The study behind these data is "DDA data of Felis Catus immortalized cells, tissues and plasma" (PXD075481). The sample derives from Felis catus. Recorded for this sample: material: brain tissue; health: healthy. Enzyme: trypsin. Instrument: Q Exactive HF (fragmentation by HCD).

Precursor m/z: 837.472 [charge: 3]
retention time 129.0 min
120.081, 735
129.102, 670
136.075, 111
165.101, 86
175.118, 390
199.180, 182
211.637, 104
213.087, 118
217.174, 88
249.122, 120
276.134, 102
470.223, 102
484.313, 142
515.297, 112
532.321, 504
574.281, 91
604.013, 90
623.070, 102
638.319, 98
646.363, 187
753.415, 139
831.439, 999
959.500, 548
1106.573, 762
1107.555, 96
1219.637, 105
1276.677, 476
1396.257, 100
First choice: IIKEPAPDSGLLGLFQGQNPLFR 0.90
Formula: C116H184N30O32 | Calculated monoisotopic mass: 2509.3693 Da | Protein's organism: Felis catus | Stretches of unproven order: I1-E4, P5-L12, G17-Q18, P20-F22
Ion assignments: [(120.081, "imm F"), (175.118, "y1"), (199.180, "a2"), (213.087, "int. PD"), (276.134, "int. FQ"), (470.223, "int. PDSGL"), (484.313, "b4"), (515.297, "y4-17"), (532.321, "y4"), (646.363, "y5"), (831.439, "y7"), (959.500, "y8"), (1106.573, "y9"), (1219.637, "y10"), (1276.677, "y11")]